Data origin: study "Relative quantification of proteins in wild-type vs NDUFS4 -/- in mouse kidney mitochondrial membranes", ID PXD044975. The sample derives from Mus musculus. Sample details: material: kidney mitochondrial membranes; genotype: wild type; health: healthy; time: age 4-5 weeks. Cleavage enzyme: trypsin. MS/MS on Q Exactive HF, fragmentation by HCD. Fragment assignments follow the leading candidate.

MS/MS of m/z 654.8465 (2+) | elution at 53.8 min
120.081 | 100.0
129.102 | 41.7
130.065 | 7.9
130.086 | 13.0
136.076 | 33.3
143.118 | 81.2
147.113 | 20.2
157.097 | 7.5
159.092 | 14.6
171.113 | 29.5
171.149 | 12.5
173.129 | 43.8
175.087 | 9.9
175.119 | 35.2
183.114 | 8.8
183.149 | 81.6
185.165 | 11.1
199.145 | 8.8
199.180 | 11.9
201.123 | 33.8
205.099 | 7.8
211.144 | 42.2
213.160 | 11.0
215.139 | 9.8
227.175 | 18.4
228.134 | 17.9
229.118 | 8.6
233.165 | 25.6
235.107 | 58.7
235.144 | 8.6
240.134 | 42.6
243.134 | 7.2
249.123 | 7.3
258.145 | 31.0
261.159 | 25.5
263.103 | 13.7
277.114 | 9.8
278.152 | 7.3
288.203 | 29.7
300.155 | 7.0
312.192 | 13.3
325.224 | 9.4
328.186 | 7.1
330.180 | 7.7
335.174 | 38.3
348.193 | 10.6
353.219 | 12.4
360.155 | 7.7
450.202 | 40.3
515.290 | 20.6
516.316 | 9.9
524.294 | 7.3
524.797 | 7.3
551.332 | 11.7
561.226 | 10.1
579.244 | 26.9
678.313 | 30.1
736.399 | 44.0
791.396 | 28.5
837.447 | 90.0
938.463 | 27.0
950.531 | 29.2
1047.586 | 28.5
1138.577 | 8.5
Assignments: immonium F at 120.08, y1-18 at 129.10, y1-17 at 130.09, immonium Y at 136.08, a2 at 143.12, y1 at 147.11, b2 at 171.11, b3-18 at 240.13, b3 at 258.15, int. SFI-18 at 330.18, int. SFI at 348.19, y7 at 791.40, y10 at 1138.58
Possible peptides: {"IGSFIYPAPESK": 0.35, "IGSIFYPAPESK": 0.10}